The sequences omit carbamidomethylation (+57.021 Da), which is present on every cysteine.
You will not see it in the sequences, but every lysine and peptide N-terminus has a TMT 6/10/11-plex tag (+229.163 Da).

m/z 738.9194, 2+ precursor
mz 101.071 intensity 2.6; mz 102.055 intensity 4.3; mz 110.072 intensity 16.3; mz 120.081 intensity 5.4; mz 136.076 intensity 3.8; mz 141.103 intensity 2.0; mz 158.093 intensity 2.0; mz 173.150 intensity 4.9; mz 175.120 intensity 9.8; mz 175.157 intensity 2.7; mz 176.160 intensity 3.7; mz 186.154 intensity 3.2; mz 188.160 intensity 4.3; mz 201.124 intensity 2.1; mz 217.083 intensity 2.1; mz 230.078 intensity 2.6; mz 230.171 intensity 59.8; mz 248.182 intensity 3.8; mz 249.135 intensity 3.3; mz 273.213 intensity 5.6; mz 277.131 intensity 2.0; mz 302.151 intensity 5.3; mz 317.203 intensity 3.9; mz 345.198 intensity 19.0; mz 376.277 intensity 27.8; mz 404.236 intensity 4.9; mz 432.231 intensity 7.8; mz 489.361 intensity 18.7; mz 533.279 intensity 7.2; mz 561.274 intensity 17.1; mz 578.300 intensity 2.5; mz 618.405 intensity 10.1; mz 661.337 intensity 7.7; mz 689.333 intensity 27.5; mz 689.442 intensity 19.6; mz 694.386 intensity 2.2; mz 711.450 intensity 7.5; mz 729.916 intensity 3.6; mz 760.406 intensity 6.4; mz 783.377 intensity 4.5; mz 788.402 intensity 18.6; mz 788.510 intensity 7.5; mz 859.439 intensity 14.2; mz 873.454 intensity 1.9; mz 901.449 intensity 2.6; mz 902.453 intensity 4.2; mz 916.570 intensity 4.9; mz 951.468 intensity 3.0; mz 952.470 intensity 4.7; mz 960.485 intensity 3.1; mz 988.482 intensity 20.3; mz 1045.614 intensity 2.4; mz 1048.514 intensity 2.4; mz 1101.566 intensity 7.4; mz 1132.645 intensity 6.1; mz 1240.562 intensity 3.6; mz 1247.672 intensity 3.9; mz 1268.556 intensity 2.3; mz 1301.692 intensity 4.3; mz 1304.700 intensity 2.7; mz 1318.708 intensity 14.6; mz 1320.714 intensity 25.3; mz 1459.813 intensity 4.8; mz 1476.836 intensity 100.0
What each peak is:
  376.277 y(1)
  489.361 y(2)
  618.405 y(3)
  689.442 y(4)
  788.510 y(5)
  916.570 y(6)
  1045.614 y(7)
  1132.645 y(8)
  345.198 b(1)
  432.231 b(2)
  561.274 b(3)
  689.333 b(4)
  788.402 b(5)
  859.439 b(6)
  988.482 b(7)
  1101.566 b(8)
  317.203 a(1)
  404.236 a(2)
  533.279 a(3)
  661.337 a(4)
  760.406 a(5)
  960.485 a(7)
  729.916 prec-H2O^2
  1476.836 prec
  217.083 int. SE
  101.071 immonium Q
  102.055 immonium E
  230.171 whole tag
Proposed peptides:
#1 DSEQVAELK - 99%
Modifications: only the fixed ones
Chemical formula: C58[13C]8H111N13[15N]2O22
Monoisotopic mass: 1475.8237 Da
Matched intensity: 71%
Residues whose order the peaks leave open: none

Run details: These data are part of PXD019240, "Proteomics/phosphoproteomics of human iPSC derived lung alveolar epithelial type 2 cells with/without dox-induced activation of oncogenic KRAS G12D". Taxon: Homo sapiens. Experimental condition: strain: iPSC line with NKX2-1 GFP and SFTPC tdTomato reporters; material: iPSC-derived alveolar epithelial type 2 cells; genotype: doxycycline-inducible KRAS G12D in AAVS1; extract: whole proteome; tmt mix: doxycycline vs vehicle. Proteins were subjected to digestion with trypsin. What were the spectra measured on? Q Exactive HF-X. The peak lists were processed by MaxQuant, which moves fragments of known charge to their 1+ m/z.